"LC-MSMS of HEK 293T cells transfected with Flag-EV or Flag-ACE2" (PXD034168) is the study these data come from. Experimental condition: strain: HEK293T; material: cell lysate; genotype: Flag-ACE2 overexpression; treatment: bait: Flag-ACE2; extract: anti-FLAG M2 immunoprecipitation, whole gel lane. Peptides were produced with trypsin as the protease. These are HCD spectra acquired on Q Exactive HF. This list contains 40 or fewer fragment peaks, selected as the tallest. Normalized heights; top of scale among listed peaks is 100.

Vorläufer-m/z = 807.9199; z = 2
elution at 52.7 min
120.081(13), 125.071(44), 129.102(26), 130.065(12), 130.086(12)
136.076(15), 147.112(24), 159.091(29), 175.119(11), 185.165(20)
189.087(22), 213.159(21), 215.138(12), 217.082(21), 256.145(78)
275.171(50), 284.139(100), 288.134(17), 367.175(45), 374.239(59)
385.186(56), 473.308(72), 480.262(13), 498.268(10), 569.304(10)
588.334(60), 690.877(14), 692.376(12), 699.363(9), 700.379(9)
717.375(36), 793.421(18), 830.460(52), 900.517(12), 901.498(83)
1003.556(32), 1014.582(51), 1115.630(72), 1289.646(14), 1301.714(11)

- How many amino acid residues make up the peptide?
  15 residues in total.

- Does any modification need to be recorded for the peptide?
  Yes, specifically deamidation on N10.

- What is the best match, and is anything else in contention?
  SEPWTLALEN(+0.98)VVGAK - 99%

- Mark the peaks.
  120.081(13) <unknown>, 125.071(44) <unknown>, 129.102(26) <y1-H2O>, 130.065(12) <unknown>, 130.086(12) <y1-NH3>
136.076(15) <unknown>, 147.112(24) <y1>, 159.091(29) <imm. W>, 175.119(11) <unknown>, 185.165(20) <unknown>
189.087(22) <a2>, 213.159(21) <unknown>, 215.138(12) <internal TL>, 217.082(21) <b2>, 256.145(78) <internal PW-CO>
275.171(50) <y3>, 284.139(100) <internal PW>, 288.134(17) <internal WT>, 367.175(45) <internal PWT-H2O>, 374.239(59) <y4>
385.186(56) <internal PWT>, 473.308(72) <y5>, 480.262(13) <unknown>, 498.268(10) <internal PWTL>, 569.304(10) <internal PWTLA>
588.334(60) <y6>, 690.877(14) <y13-H2O 2+>, 692.376(12) <unknown>, 699.363(9) <y7-H2O>, 700.379(9) <unknown>
717.375(36) <y7>, 793.421(18) <unknown>, 830.460(52) <y8>, 900.517(12) <unknown>, 901.498(83) <y9>
1003.556(32) <unknown>, 1014.582(51) <y10>, 1115.630(72) <y11>, 1289.646(14) <unknown>, 1301.714(11) <y12>

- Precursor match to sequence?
  Error -3.0 ppm vs. calculated m/z 807.9223.

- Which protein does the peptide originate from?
  Angiotensin-converting enzyme 2 (ACE2, Q9BYF1), residues 563 to 577.

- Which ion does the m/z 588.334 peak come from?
  m/z 588.334 = y6; the last 6 residues (NVVGAK), charge 1+.